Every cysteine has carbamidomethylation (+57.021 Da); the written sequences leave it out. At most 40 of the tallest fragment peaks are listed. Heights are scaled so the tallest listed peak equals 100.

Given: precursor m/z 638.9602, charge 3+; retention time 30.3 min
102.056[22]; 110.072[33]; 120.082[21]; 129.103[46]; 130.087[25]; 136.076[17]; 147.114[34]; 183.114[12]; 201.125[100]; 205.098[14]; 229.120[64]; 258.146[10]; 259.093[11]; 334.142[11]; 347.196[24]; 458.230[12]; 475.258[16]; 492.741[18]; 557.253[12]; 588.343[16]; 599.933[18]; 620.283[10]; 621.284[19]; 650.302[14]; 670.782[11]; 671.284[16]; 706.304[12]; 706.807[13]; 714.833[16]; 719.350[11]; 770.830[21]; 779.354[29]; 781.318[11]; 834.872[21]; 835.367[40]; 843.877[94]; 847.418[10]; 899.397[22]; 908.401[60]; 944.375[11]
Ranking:
- VEEEEERCQ(deam)HLQAEK [secure]
Modifications: deamidation on Q9; Monoisotopic mass: 1913.8425 Da; Mass error: +8.5 ppm; Intensity explained: 75%; Protein: Myosin-9 (MYH9, P35579); Order not fixed by the main ion series: E6-H10, A13-E14
Assignments: {"102.056": "immonium E", "110.072": "immonium H", "129.103": "y1-H2O", "130.087": "y1-NH3", "147.114": "y1", "201.125": "a2", "229.120": "b2", "258.146": "y2-H2O", "259.093": "internal EE", "347.196": "y3", "458.230": "y4-NH3", "475.258": "y4", "588.343": "y5", "650.302": "y10++", "714.833": "y11++", "770.830": "y12-NH3++", "779.354": "y12++", "834.872": "y13-H2O++", "835.367": "y13-NH3++", "843.877": "y13++", "899.397": "y14-H2O++", "908.401": "y14++"}

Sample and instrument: Sample origin: Homo sapiens. Recorded for this sample: method: Q Exactive, LC-MS/MS. The protease here was trypsin. MS/MS fragmentation: HCD.